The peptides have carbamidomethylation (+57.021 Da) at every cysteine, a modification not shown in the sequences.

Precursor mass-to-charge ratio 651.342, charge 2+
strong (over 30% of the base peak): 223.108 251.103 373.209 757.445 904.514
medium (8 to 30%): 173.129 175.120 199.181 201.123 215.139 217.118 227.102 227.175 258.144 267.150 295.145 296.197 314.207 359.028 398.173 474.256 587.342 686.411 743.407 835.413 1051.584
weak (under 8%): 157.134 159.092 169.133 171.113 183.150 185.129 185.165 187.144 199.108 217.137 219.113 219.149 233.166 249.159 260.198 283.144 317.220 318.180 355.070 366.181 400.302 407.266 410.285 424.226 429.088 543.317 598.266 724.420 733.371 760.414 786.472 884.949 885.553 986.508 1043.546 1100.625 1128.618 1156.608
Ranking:
#1 SYFFAVLTPEK: firm
Mods: none | Chemical formula: C64H92N12O17 | Theoretical neutral mass: 1300.6703 Da | Backbone bonds with an ion: 7 of 10 | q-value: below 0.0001 | Protein match: Putative arsenical pump-driving ATPase 2 (arsA2, O66674) | Location: 202-212 | Organism: Aquifex aeolicus
Ions assigned:
373.209,y3
474.256,y4
587.342,y5
686.411,y6
757.445,y7
904.514,y8
1051.584,y9
251.103,b2
398.173,b3
258.144,y2-H2O
598.266,b5-H2O
223.108,a2
171.113,int AV
187.144,int LT-CO
199.108,int TP
215.139,int LT
219.113,int FA
227.102,int PE
267.150,int FF-CO
295.145,int FF
296.197,int VLT-H2O
314.207,int VLT
318.180,int FAV
366.181,int FFA

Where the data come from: Taxon: Aquifex aeolicus. Sample details: strain: VF5; material: cells; medium: SME mineral medium with thiosulfate under H2/CO2; time: late exponential phase; extract: total protein extract (5% SDS), S-Trap digestion. Digestion protease: trypsin. MS2 spectra: HCD, acquired on Q Exactive.